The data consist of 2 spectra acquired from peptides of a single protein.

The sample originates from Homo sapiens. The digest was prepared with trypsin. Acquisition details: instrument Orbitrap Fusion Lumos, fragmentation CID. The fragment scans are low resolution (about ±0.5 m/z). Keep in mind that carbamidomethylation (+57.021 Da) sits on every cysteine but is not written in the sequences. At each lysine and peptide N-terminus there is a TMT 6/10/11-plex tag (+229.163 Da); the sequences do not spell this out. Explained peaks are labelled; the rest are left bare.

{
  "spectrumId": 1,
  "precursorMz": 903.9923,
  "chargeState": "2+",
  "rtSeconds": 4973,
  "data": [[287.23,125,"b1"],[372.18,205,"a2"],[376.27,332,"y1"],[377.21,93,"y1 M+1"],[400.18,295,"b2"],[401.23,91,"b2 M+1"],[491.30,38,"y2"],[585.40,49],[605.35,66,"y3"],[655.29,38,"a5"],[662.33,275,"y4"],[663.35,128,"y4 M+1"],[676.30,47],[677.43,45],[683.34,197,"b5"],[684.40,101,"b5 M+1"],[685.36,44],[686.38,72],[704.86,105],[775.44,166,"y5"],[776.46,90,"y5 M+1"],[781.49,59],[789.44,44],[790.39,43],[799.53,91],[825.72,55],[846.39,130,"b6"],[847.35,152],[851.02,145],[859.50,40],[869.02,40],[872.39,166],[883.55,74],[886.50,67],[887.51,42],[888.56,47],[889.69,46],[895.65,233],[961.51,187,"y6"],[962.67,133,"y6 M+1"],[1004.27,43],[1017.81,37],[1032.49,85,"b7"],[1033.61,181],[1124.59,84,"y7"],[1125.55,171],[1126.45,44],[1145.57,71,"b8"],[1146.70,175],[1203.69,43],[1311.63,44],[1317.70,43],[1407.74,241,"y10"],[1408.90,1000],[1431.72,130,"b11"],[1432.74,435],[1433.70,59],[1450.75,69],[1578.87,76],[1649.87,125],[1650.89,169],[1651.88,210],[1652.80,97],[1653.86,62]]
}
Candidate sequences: {"GLPGEYWLGNDK": "almost certain"}

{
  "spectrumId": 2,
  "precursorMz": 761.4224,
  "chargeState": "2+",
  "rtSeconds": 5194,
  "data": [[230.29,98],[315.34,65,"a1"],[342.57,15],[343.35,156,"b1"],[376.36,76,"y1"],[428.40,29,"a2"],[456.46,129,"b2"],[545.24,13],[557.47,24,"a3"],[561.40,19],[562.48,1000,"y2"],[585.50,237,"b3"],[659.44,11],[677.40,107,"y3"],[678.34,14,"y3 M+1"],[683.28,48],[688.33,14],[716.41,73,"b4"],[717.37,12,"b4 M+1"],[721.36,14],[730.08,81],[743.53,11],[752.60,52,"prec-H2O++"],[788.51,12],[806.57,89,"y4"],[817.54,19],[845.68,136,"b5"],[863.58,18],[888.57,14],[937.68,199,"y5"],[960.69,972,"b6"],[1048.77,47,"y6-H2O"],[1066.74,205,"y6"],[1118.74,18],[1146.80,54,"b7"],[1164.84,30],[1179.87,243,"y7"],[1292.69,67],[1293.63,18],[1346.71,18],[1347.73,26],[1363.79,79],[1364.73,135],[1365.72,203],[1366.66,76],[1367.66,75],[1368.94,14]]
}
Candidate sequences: {"LIEMEDWK": "almost certain"}

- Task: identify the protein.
  Fibrinogen beta chain (FGB, P02675).

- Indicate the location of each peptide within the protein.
  GLPGEYWLGNDK (317-328), LIEMEDWK (341-348).

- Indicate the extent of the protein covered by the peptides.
  The covered part amounts to 20 of 491 residues (4%).